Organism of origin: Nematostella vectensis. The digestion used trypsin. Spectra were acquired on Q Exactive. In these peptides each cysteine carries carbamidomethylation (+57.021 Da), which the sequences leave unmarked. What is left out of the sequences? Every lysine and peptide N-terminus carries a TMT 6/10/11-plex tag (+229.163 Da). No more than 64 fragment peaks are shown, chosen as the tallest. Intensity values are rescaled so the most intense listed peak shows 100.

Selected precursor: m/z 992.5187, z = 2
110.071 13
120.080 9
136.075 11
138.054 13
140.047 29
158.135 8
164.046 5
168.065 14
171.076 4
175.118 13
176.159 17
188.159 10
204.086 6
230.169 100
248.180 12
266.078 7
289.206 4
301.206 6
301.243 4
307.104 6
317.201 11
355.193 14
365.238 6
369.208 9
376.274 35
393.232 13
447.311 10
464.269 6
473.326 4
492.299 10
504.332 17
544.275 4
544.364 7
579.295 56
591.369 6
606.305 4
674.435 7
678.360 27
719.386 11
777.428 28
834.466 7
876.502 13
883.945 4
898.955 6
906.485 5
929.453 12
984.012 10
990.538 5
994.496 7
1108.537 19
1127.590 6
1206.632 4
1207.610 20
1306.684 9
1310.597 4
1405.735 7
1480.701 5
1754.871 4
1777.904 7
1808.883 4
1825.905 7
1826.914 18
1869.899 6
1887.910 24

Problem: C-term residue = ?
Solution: Lysine (K).

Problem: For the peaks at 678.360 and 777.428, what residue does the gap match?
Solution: Here the gap is 99.068, a match for valine (V) with its residue mass of 99.068.

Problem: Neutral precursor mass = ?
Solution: 1983.023 Da = 2 × (m/z − 1.00728).

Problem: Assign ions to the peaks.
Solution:
376.274 y1
447.311 y2
504.332 y3
674.435 y5
834.466 y6
994.496 y7
1108.537 y8
1207.610 y9
1306.684 y10
1405.735 y11
317.201 b1
464.269 b2
579.295 b3
678.360 b4
777.428 b5
876.502 b6
990.538 b7
1310.597 b9
1480.701 b11
289.206 a1
984.012 p-NH3^2+
120.080 immonium F
230.169 cleaved tag

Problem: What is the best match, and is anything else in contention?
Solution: SFDVVVNCCGLGAK
Confidence in the match: firm, 99%
Other possibilities: none

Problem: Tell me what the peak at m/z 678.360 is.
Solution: The annotation at m/z 678.360 is b4, which stands for the first 4 residues (SFDV), charge 1+.

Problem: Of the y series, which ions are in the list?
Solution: y1, y2, y3, y5, y6, y7, y8, y9, y10 and y11.